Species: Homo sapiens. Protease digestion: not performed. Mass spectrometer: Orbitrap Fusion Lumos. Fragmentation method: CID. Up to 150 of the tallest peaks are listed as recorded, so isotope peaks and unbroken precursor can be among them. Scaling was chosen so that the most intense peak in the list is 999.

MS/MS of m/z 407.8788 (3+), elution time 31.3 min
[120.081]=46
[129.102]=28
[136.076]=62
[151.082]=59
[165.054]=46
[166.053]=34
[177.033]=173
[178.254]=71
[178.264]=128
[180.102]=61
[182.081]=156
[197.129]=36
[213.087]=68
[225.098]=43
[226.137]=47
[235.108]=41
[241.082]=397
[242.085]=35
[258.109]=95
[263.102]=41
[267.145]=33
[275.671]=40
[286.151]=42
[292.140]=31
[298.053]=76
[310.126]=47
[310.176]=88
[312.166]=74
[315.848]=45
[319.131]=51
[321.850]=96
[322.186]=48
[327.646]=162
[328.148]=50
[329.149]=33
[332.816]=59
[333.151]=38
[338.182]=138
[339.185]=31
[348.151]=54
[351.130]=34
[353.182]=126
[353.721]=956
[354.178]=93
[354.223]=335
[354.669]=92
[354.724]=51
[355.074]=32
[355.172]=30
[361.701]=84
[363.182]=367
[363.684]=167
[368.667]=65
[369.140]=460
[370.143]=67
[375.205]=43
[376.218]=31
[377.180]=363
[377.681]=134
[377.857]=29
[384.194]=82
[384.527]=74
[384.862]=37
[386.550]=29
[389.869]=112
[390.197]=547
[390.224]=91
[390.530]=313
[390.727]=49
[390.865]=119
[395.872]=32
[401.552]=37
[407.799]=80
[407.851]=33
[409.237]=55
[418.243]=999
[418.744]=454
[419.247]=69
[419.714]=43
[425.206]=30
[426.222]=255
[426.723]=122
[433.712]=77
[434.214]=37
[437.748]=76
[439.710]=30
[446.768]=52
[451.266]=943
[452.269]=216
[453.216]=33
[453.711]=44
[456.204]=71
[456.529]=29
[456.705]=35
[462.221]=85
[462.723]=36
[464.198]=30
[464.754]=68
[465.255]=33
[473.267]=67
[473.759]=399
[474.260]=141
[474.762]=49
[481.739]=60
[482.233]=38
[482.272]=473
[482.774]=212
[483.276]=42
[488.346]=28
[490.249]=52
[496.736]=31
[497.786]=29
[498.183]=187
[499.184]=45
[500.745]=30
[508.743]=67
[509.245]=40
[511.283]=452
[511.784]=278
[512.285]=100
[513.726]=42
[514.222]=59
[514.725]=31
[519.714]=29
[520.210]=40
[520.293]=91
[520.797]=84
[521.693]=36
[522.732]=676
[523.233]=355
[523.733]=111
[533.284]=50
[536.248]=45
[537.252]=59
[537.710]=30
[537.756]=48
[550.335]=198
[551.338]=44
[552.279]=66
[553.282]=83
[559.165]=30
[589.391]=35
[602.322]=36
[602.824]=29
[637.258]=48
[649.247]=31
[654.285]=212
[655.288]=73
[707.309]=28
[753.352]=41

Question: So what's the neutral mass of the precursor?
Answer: Result 1220.615 Da; calc: (m/z − 1.00728) × 3.

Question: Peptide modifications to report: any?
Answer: The answer is no.

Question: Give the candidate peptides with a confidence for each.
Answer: EEQERVLRY
Probability correct: 0.99

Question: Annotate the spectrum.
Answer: 182.081 y1+ | 338.182 y2+ | 451.266 y3+ | 226.137 y3++ | 550.335 y4+ | 275.671 y4++ | 353.721 y5++ | 418.243 y6++ | 482.272 y7++ | 321.850 y7+++ | 473.267 y7-H2O++ | 473.759 y7-NH3++ | 241.082 b2-H2O+ | 369.140 b3-H2O+ | 498.183 b4-H2O+ | 654.285 b5-H2O+ | 327.646 b5-H2O++ | 753.352 b6-H2O+ | 377.180 b6-H2O++ | 258.109 int. EQ | 286.151 int. ER | 136.076 immonium Y | 242.085 b2-H2O+ isotope | 322.186 y7+++ isotope | 328.148 b5-H2O++ isotope | 339.185 y2+ isotope | 354.223 y5++ isotope | 354.724 y5++ 2nd isotope | 370.143 b3-H2O+ isotope | 377.681 b6-H2O++ isotope | 418.744 y6++ isotope | 419.247 y6++ 2nd isotope | 452.269 y3+ isotope | 474.260 y7-NH3++ isotope | 474.762 y7-NH3++ 2nd isotope | 482.774 y7++ isotope | 483.276 y7++ 2nd isotope | 499.184 b4-H2O+ isotope | 551.338 y4+ isotope | 655.288 b5-H2O+ isotope